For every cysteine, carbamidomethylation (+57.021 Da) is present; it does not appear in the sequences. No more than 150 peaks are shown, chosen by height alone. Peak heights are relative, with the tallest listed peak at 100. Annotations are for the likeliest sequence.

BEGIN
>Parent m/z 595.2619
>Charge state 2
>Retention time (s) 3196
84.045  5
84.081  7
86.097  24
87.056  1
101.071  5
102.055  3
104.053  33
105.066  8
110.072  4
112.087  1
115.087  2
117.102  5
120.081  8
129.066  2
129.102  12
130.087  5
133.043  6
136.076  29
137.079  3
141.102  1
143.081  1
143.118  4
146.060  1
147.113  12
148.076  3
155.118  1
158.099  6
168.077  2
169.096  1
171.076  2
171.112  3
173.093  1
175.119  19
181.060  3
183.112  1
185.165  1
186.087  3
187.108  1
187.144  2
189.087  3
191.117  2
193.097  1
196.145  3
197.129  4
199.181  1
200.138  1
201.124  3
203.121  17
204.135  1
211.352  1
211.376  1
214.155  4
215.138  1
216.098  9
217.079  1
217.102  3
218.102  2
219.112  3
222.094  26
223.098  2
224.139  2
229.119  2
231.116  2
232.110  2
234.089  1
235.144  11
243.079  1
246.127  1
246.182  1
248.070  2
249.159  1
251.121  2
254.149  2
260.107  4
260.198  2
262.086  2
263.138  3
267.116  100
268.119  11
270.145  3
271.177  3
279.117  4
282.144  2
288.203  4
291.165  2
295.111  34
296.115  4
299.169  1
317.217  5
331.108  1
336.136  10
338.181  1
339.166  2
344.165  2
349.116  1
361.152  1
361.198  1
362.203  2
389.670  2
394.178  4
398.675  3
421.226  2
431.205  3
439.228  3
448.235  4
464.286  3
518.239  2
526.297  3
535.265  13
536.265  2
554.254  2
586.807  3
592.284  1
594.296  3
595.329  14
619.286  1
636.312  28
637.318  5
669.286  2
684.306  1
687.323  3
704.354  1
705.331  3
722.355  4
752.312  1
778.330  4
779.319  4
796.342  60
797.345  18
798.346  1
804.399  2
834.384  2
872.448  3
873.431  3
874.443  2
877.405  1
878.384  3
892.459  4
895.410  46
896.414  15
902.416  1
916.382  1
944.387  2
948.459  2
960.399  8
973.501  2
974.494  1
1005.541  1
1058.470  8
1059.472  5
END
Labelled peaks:
175.119  y1 +R
288.203  y2 +L
448.235  y3 +C
535.265  y4 +S
636.312  y5 +T
796.342  y6 +C
398.675  y6^2
895.410  y7 +V
1058.470  y8 +Y
295.111  b2 +MY
394.178  b3 +V
271.177  y2-NH3
431.205  y3-NH3
518.239  y4-NH3
619.286  y5-NH3
778.330  y6-H2O
779.319  y6-NH3
389.670  y6-H2O^2
877.405  y7-H2O
878.384  y7-NH3
267.116  a2
171.076  TS-H2O internal
189.087  TS internal
232.110  VC-CO internal
234.089  CT-CO internal
235.144  YV-CO internal
248.070  SC internal
260.107  VC internal
262.086  CT internal
263.138  YV internal
331.108  CTS-H2O internal
349.116  CTS internal
361.152  VCT internal
86.097  immonium L/I
104.053  immonium M
112.087  immonium R-NH3
133.043  immonium C(cam)
136.076  immonium Y
137.079  immonium Y iso1
268.119  a2 iso1
296.115  b2 iso1
536.265  y4 iso1
637.318  y5 iso1
797.345  y6 iso1
798.346  y6 iso2
896.414  y7 iso1
1059.472  y8 iso1
Sequences that fit:
* MYVCTSCLR (0.99)
Mods: only the fixed ones
Calculated mass: 1188.5090 Da
Mass error: +0.2 ppm
Intensity explained: 62%
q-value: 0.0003
Precursor neutral mass: 1188.509 Da
Order not fixed by the main ion series: none

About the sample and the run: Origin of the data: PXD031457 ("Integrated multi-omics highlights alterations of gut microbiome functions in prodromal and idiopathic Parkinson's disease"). Multi-omics study (metagenomics, metatranscriptomics, metabolomics and metaproteomics) of fecal microbiomes from people with Parkinson's disease, people with idiopathic REM sleep behaviour disorder (a prodrome of Parkinson's disease) and healthy controls. These runs are label-free metaproteomics of stool samples, aimed at functional differences of the gut microbiome between the groups. Sample conditions: organism: human gut metagenome; material: feces. Proteins were proteolysed with trypsin. The peptides were measured on Q Exactive HF.